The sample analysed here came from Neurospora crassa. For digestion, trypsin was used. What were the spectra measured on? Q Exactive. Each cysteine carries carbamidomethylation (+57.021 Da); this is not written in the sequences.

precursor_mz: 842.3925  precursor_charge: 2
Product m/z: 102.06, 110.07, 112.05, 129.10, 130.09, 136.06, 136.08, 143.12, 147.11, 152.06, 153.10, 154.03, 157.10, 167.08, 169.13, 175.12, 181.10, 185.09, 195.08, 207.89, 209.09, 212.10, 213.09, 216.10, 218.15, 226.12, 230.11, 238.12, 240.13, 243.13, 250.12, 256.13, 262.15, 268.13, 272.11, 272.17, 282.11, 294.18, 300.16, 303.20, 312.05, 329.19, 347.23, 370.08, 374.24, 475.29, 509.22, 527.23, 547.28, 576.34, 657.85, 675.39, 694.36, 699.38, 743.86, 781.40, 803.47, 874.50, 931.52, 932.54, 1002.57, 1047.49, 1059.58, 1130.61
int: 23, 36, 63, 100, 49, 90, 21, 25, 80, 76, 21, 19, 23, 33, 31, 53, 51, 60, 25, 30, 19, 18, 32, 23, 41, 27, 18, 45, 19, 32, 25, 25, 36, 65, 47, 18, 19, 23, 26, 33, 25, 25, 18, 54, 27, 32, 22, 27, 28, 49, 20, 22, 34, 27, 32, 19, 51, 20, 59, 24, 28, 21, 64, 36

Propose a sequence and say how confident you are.
  MGT[+79.9663]PSAGAGAGAVTTAGVK (prob. 99%)

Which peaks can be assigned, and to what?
{"y1-H2O": 129.10, "y1-NH3": 130.09, "y1": 147.11, "int TAG-H2O": 212.10, "int SAG": 216.10, "int TAG": 230.11, "int PSA-H2O": 238.12, "int PSA": 256.13, "b3-H3PO4": 272.11, "y3": 303.20, "b3": 370.08, "y4": 374.24, "y5": 475.29, "b6-H3PO4": 527.23, "y6": 576.34, "y16^2+": 657.85, "y17-H3PO4^2+": 699.38, "y9": 803.47, "y10": 874.50, "y11": 931.52, "y13": 1059.58, "y14": 1130.61}

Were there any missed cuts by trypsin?
Zero.

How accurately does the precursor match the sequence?
Since the calculated m/z is 842.3922, the error works out to +0.3 ppm.